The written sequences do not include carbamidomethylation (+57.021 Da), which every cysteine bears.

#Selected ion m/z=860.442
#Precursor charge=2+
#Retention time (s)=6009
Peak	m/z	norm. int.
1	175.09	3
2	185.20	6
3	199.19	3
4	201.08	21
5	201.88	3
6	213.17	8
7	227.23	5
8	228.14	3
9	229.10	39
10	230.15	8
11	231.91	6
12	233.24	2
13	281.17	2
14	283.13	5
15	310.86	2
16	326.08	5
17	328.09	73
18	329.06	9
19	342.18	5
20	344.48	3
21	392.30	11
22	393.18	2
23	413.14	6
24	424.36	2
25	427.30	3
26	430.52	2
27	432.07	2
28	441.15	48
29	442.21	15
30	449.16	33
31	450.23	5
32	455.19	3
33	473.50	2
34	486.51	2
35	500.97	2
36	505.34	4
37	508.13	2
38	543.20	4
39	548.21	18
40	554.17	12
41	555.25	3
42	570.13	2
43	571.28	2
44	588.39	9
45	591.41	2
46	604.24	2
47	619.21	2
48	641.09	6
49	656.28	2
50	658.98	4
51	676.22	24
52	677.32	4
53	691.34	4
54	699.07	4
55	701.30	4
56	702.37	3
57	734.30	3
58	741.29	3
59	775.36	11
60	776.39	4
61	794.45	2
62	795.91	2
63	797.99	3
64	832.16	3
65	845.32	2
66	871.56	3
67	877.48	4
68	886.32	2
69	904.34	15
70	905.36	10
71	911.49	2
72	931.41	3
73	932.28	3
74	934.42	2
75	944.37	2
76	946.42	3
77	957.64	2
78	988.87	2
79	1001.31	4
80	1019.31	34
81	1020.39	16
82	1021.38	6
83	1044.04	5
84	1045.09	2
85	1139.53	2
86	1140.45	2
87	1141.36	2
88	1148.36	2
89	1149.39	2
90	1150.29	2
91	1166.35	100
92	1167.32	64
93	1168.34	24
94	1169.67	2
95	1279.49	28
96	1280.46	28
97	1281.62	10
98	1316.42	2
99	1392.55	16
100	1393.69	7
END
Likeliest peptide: DIVLIFDEVQVGCGR
Est. probability: 0.99
Modifications: only the fixed ones
Formula: C75H122N20O24S
Calculated monoisotopic mass: 1718.8662 Da
Share of listed intensity explained: 74%
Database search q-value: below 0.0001
Neutral mass: 1718.869 Da
Stretches of unproven order: D1-I2
Fragment annotation: 1166.35 y10 | 328.09 b3 | 1167.32 y10 13C | 441.15 b4 | 229.10 b2 | 1019.31 y9 | 449.16 y4 | 1279.49 y11 | 1280.46 y11 13C | 676.22 y6 | 201.08 a2 | 548.21 y5 | 1020.39 y9 13C | 1392.55 y12 | 442.21 b4 13C | 904.34 y8 | 554.17 b5 | 392.30 y3 | 775.36 y7 | 905.36 y8 13C | 1393.69 y12 13C | 231.91 y2 | 413.14 a4 | 450.23 y4 13C | 1001.31 y9-H2O | 677.32 y6 13C | 701.30 b6 | 776.39 y7 13C | 175.09 y1 | 555.25 b5 13C | 1149.39 y10-NH3 | 432.07 y4-NH3 | 1148.36 y10-H2O | 886.32 y8-H2O | 393.18 y3 13C

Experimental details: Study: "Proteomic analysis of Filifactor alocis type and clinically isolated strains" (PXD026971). The sample material stems from Filifactor alocis. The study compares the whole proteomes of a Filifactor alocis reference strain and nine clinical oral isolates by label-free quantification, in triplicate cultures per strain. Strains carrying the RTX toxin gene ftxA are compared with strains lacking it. Sample conditions: material: cells; medium: fastidious anaerobe agar; time: 3 days; extract: tryptic digest (PreOmics iST). The digest was prepared with trypsin. Setup: Orbitrap Fusion, HCD. Fragment tolerance: 0.5 m/z.